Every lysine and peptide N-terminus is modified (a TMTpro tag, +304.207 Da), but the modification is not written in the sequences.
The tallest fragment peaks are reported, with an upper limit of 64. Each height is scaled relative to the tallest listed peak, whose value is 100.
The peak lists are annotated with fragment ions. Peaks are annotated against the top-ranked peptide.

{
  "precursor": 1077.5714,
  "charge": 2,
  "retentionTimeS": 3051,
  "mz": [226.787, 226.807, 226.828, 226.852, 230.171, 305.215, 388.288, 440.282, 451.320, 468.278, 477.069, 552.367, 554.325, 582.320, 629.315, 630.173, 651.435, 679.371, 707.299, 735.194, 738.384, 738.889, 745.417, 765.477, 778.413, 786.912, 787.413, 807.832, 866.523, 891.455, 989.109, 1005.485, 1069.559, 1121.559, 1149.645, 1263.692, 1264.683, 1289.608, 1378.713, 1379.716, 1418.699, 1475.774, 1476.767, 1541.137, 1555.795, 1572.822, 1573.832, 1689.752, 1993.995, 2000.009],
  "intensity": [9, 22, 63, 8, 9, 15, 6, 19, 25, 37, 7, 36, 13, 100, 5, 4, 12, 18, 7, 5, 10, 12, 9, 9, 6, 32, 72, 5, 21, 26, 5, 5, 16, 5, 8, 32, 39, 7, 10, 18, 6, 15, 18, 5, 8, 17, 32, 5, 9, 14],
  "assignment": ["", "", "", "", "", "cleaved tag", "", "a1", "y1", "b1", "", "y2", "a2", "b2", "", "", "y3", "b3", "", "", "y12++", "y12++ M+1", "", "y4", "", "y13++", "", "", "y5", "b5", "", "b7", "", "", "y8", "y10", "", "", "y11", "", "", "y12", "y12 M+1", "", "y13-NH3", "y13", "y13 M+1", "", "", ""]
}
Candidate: YNPPN[+0.9840]GGPADTNVTK
Conf.: almost certain, 99%
Modified residues: deamidation on N5
Monoisotopic mass: 2153.1250 Da
Backbone bonds with an ion: 11 of 14
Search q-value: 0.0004
Order taken from the database: P8-D10

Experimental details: Cleaved with trypsin. Instrument | Orbitrap Fusion Lumos.